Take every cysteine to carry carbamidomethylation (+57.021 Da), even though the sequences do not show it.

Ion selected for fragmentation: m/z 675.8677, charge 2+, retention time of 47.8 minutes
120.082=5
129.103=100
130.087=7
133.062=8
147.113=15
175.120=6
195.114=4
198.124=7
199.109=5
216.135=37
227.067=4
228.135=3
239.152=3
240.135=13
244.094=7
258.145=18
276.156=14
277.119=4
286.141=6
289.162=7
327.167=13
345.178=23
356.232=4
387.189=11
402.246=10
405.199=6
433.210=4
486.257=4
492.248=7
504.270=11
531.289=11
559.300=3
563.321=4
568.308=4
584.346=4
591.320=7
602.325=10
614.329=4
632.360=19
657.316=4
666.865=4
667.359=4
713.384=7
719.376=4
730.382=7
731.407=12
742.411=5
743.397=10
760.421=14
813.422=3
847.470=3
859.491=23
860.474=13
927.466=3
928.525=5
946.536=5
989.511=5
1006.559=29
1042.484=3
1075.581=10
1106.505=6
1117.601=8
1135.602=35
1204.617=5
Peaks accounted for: {"147.113": "y1", "276.156": "y2", "405.199": "y3", "504.270": "y4", "632.360": "y5", "760.421": "y6", "859.491": "y7", "1006.559": "y8", "1135.602": "y9", "568.308": "y9^2", "216.135": "b2", "345.178": "b3", "492.248": "b4", "591.320": "b5", "719.376": "b6", "847.470": "b7", "946.536": "b8", "1075.581": "b9", "1204.617": "b10", "129.103": "y1-H2O", "130.087": "y1-NH3", "258.145": "y2-H2O", "387.189": "y3-H2O", "486.257": "y4-H2O", "742.411": "y6-H2O", "743.397": "y6-NH3", "1117.601": "y9-H2O", "559.300": "y9-H2O^2", "198.124": "b2-H2O", "199.109": "b2-NH3", "327.167": "b3-H2O", "928.525": "b8-H2O", "563.321": "a5", "666.865": "precursor-H2O^2", "667.359": "precursor-NH3^2", "228.135": "internal VQ", "277.119": "internal EF", "356.232": "internal VQK", "120.082": "immonium F"}
Candidates, best first:
1. SKEFVQKVEEK | 99%
PTMs: none
Calculated monoisotopic mass: 1349.7191 Da
Precursor mass error: +1.3 ppm
Matched intensity: 75%
Precursor neutral mass: 1349.721 Da

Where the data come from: Sample organism: Homo sapiens. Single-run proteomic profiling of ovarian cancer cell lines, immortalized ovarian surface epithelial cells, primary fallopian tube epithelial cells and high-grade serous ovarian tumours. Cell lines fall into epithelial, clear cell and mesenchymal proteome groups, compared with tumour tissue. Conditions of this sample: material: cell line; strain: PEO1. Cleaved with trypsin. These are HCD spectra.